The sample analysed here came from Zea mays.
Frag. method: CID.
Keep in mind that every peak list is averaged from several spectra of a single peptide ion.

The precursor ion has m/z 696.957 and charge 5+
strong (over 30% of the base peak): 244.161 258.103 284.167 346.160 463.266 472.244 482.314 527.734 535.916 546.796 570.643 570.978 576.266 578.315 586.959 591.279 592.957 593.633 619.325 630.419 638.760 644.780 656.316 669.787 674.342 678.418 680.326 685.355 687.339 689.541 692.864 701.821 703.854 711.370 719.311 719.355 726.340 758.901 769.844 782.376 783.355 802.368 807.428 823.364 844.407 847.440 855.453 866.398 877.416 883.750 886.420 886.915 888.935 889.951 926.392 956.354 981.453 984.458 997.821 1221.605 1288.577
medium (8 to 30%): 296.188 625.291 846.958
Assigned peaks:
| m/z | ion |
|---|---|
| 284.167 | y_2 +HK |
| 482.314 | y_4 +VV |
| 678.418 | y_6 +PV |
| 855.453 | y_15 2+ |
| 570.643 | y_15 3+ |
| 346.160 | b_3 +AHH |
| 926.392 | b_8 |
| 527.734 | b_9 2+ +K |
| 576.266 | b_10 2+ +P |
| 1288.577 | b_11 +H |
| 644.780 | b_11 2+ |
| 802.368 | b_14 2+ +FPA |
| 886.420 | b_16 2+ +PA |
| 591.279 | b_16 3+ |
| 846.958 | y_15-NH3 2+ |
| 877.416 | b_16-H2O 2+ |
| 296.188 | int. PVV |
| 570.978 | y_15 3+ isotope |
| 886.915 | b_16 2+ isotope |
Hits:
1. AHHQEGEHKPHFPAPAPPPHVETHHPVVVHK (fairly high)
Chemical formula: C159H230N50O40
Calculated mass: 3479.7500 Da
Cleavages seen: 10 of 30